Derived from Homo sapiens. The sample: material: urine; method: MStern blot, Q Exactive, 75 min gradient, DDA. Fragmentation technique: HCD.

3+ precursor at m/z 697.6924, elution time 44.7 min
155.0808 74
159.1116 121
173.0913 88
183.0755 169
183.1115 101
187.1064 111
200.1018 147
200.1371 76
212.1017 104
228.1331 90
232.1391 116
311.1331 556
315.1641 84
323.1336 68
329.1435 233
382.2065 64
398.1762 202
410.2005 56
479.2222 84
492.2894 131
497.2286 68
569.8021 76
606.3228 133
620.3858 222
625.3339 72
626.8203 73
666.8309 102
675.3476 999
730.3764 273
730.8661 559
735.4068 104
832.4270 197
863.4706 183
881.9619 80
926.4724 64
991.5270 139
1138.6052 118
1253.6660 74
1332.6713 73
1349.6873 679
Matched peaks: y(2) (232.14), y(4) (492.29), y(5) (620.39), y(6) (735.41), y(7) (863.47), y(8) (991.53), y(9) (1138.61), y(9)++ (569.80), y(10)++ (626.82), y(11) (1349.69), y(11)++ (675.35), y(14)++ (832.43), y(15)++ (881.96), b(3) (329.14), y(11)-NH3 (1332.67), y(11)-NH3++ (666.83), y(12)-H2O++ (730.38), y(12)-NH3++ (730.87), b(2)-H2O (183.08), b(3)-H2O (311.13), b(4)-H2O (410.20), b(5)-H2O (497.23), a(2) (173.09), internal VS-CO (159.11), internal VS (187.11), internal AQ (200.10), internal QV-CO (200.14), internal PN (212.10), internal QV (228.13), internal QVS (315.16)
Suggested sequence: EAQVSVQPNFQQDKFLGR
P(correct): 99%
Mods: none
Molecular formula: C92H143N27O29
Error: +0.4 ppm
Protein: Prostaglandin-H2 D-isomerase (PTGDS, P41222)
Protein positions: 25-42
Residues the ladder does not order: E1-Q3, S5-Q7, F15-L16, G17-R18